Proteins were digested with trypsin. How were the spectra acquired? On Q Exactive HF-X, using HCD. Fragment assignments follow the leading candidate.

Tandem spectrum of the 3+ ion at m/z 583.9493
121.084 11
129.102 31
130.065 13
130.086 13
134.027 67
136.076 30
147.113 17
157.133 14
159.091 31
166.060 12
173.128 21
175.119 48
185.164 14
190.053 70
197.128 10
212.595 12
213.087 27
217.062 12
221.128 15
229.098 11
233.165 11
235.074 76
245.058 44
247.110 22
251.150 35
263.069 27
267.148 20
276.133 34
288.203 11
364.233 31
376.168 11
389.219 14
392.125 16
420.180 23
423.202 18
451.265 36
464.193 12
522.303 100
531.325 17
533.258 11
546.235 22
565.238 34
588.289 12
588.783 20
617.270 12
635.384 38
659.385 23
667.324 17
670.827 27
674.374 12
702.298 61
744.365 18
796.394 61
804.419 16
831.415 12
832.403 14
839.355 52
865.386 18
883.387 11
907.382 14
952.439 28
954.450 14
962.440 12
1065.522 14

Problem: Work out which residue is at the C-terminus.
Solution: Arginine, written R.

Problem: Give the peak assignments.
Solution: 175.119 -> y1 | 288.203 -> y2 | 451.265 -> y3 | 522.303 -> y4 | 635.384 -> y5 | 796.394 -> y6 | 251.150 -> b2 | 364.233 -> b3 | 667.324 -> b6 | 533.258 -> y9-H2O²⁺ | 865.386 -> b8-H2O | 136.076 -> immonium Y

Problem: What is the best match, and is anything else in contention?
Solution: {"IHLMGDESAC[Carboxymethyl]IAYIR": "confident, 99%"}

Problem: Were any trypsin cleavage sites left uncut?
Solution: No missed cleavages.

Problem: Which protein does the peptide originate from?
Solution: Calcium/calmodulin-dependent protein kinase type II subunit alpha (Camk2a, P11798, Mus musculus), residues 419 to 433; number of other genes with the same peptide: 1.

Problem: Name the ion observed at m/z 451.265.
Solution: The peak at m/z 451.265 belongs to y3, i.e. the last 3 residues (YIR), charge 1+.

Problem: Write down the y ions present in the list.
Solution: y1, y2, y3, y4, y5 and y6.